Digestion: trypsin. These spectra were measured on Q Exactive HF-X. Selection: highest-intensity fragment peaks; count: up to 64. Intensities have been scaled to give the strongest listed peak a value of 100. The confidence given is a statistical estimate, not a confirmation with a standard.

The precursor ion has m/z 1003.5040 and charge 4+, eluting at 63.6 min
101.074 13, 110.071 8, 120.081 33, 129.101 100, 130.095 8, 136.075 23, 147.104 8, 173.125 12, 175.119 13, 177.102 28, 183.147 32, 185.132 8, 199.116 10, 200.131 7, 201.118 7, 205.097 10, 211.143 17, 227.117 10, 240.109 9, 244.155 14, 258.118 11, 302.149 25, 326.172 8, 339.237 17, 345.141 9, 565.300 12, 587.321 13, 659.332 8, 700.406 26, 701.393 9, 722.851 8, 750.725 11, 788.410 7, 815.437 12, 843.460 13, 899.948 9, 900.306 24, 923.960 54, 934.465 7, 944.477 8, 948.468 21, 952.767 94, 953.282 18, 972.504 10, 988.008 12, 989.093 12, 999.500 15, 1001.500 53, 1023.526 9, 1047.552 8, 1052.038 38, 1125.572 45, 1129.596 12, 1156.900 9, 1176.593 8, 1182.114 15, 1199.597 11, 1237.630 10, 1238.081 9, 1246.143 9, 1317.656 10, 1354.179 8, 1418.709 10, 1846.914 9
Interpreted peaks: 120.081 F immonium | 175.119 y1 | 177.102 a2 | 205.097 b2 | 211.143 int. PI | 302.149 b3 | 339.237 int. PIK | 345.141 int. EQS | 565.300 y10++ | 587.321 y5 | 659.332 y12++ | 700.406 y6 | 788.410 y22+++ | 815.437 y7 | 923.960 y17++ | 934.465 b8 | 944.477 y8 | 988.008 y18++ | 1001.500 y9 | 1023.526 y19++ | 1047.552 b9 | 1052.038 y20++ | 1125.572 y21++ | 1129.596 y10 | 1156.900 y31+++ | 1176.593 b10 | 1182.114 y22++ | 1199.597 y32+++ | 1237.630 y23-NH3++ | 1246.143 y23++ | 1317.656 y12 | 1354.179 y25++ | 1418.709 y13 | 1846.914 y17
Ranked matches:
1. GFPIKEDFLEQSEQLFGAKPMSLTGMKGEDLANINR	99%
PTMs: none
Precursor mass error: -1.2 ppm
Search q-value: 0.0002
Observed mass: 4009.987 Da
Stretches of unproven order: G1-F2, E6-F8, S12-E13, P20-L23, G25-M26, A32-N35